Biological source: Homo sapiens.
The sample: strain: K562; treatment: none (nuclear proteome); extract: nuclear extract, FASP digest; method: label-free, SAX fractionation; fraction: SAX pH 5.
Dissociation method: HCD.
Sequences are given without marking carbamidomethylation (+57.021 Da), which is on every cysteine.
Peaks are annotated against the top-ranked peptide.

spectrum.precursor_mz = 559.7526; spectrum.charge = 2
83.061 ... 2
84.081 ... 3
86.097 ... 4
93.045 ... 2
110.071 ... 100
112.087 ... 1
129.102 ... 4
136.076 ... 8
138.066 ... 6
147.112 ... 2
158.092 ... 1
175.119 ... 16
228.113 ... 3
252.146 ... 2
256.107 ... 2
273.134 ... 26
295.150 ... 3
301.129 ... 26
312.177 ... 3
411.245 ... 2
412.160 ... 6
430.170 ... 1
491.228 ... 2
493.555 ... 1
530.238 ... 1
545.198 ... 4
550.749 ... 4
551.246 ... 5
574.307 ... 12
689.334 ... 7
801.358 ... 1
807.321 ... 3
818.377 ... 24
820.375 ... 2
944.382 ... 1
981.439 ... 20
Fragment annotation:
y1: 175.12
y2: 312.18
y3: 411.25
y4: 574.31
y5: 689.33
y6: 818.38
y7: 981.44
y7++: 491.23
b2: 301.13
b3: 430.17
b4: 545.20
b6: 807.32
b7: 944.38
y1-NH3: 158.09
y2-NH3: 295.15
y6-NH3: 801.36
b3-H2O: 412.16
a2: 273.13
prec-H2O++: 550.75
imm H: 110.07
imm R-NH3: 112.09
imm Y: 136.08
prec-H2O++ isotope: 551.25
Match: HYEDYVHR (confident)
Modifications: none
Monoisotopic mass: 1117.4941 Da
Mass error: -3.1 ppm
Bonds covered: 7 of 7
Protein: Probable ATP-dependent RNA helicase DDX46 (DDX46, Q7L014)
Location: 699-706
Organism: Homo sapiens